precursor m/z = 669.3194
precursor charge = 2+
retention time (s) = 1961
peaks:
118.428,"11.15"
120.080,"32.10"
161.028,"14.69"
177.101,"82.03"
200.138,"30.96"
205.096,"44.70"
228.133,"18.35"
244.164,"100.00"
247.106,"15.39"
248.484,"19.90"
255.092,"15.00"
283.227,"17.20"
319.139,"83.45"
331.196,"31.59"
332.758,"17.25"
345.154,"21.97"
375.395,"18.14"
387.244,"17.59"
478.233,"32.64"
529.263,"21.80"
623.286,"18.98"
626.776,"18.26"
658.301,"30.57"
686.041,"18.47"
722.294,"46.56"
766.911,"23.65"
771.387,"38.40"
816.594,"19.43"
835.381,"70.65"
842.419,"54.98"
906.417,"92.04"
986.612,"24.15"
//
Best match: GFNLAIEDM(+15.99)SPK (confident, 99%)
Modified residues: oxidation on M9
Formula: C58H92N14O20S
Theoretical neutral mass: 1336.6333 Da
Precursor mass error: -6.8 ppm
Matched intensity: 74%
Cleavages seen: 8 of 11
Protein's organism: Flavobacterium johnsoniae
Neutral mass: 1336.624 Da
Fragment annotation: 120.080 (F immonium); 177.101 (a2); 200.138 (internal-NL-28); 205.096 (b2); 228.133 (internal-NL); 244.164 (y2); 319.139 (b3); 331.196 (y3); 478.233 (y4); 529.263 (y5-64); 658.301 (y6-64); 722.294 (y6); 771.387 (y7-64); 835.381 (y7); 842.419 (y8-64); 906.417 (y8)

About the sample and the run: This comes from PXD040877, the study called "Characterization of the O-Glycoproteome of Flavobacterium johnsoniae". The sample originates from Flavobacterium johnsoniae UW101. The sample: strain: UW101; material: soluble fraction; extract: SDS-PAGE gel bands, trypsin digest. Proteins were proteolysed with trypsin. The experiment used Orbitrap Fusion Lumos as its mass spectrometer.